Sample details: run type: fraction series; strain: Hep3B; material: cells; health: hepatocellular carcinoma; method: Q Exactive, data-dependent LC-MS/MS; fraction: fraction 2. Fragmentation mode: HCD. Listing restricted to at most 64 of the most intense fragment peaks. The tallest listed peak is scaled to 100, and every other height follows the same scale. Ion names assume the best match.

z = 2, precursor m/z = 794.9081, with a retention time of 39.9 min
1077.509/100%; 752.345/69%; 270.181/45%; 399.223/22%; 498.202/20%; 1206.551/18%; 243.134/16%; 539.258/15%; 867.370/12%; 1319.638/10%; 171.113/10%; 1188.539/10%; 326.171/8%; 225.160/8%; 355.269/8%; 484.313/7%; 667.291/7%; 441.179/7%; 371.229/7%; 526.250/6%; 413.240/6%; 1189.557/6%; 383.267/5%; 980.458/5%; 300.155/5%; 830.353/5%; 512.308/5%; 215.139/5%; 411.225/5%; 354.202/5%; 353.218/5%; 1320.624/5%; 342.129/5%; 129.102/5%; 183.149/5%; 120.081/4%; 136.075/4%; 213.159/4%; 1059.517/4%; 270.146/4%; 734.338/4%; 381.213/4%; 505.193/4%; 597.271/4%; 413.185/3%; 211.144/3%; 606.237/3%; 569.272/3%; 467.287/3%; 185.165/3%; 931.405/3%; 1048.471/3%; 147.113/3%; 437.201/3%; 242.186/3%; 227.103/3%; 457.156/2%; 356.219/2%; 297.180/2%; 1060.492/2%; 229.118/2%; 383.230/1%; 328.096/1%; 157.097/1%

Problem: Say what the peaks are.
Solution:
| m/z | ion |
|---|---|
| 147.113 | y1 |
| 411.225 | y3 |
| 526.250 | y4 |
| 752.345 | y6 |
| 867.370 | y7 |
| 980.458 | y8 |
| 1077.509 | y9 |
| 539.258 | y9++ |
| 1206.551 | y10 |
| 1319.638 | y11 |
| 171.113 | b2 |
| 270.181 | b3 |
| 383.267 | b4 |
| 512.308 | b5 |
| 129.102 | y1-H2O |
| 734.338 | y6-H2O |
| 1060.492 | y9-NH3 |
| 1188.539 | y10-H2O |
| 242.186 | a3 |
| 355.269 | a4 |
| 484.313 | a5 |
| 157.097 | int GV |
| 183.149 | int PL-CO |
| 185.165 | int VL-CO |
| 211.144 | int PL |
| 213.159 | int VL |
| 215.139 | int LE-CO |
| 227.103 | int EP |
| 229.118 | int LD |
| 243.134 | int LE |
| 326.171 | int PLD |
| 342.129 | int DPE |
| 399.223 | int GVLE |
| 457.156 | int DPED |
| 505.193 | int PEDY |
| 606.237 | int PEDYT |
| 667.291 | int PLDPED |
| 136.075 | imm. Y |

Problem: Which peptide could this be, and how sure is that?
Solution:
  IGVLEPLDPEDYTK (99%)